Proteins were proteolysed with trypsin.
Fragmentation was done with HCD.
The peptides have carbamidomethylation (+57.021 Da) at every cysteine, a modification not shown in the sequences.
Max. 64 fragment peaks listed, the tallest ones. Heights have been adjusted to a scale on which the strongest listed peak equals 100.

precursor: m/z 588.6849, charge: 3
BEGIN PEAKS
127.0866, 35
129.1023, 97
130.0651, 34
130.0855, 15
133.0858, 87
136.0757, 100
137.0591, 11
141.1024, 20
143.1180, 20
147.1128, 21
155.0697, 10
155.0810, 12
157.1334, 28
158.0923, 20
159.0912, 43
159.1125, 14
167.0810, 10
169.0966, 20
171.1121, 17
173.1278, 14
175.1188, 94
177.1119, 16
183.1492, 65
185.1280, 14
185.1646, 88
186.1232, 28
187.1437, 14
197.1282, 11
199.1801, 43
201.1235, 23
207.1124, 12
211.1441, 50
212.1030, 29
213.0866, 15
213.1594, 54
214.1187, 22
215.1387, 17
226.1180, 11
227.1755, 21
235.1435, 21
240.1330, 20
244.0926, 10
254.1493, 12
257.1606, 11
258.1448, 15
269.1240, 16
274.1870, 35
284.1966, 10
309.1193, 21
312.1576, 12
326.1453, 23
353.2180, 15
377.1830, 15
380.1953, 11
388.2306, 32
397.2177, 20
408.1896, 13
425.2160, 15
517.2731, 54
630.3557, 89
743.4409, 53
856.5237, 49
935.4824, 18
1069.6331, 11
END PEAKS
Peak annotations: [(158.0923, "y1-NH3"), (175.1188, "y1"), (185.1646, "a2"), (213.1594, "b2"), (214.1187, "int(GGV)"), (240.1330, "int(VAS-H2O)"), (257.1606, "y2-NH3"), (258.1448, "int(VAS)"), (269.1240, "int(PNG)"), (274.1870, "y2"), (284.1966, "b3"), (326.1453, "int(PNGG)"), (353.2180, "b4-H2O"), (388.2306, "y3"), (425.2160, "int(PNGGV)"), (517.2731, "y4"), (630.3557, "y5"), (743.4409, "y6"), (856.5237, "y7"), (1069.6331, "y10")]
Best match: LVASLPNGGVLLLENVR - secure
Molecular formula: C79H138N22O23; Calculated monoisotopic mass: 1763.0305 Da; Share of listed intensity explained: 39%; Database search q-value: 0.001